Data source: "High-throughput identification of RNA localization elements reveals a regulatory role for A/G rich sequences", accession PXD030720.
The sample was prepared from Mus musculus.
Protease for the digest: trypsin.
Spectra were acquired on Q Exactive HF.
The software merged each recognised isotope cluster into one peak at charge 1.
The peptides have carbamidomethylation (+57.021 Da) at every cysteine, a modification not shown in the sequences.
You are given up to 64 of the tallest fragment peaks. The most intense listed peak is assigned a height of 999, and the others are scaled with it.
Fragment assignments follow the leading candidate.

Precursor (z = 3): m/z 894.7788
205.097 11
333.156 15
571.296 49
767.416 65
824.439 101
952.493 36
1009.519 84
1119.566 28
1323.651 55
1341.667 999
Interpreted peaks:
  571.296 y10++
  1341.667 b12
  1323.651 b12-H2O
Peptide: DGTINLSEFQHVISRSPDFASSFK - low, 60%; other - low, 40%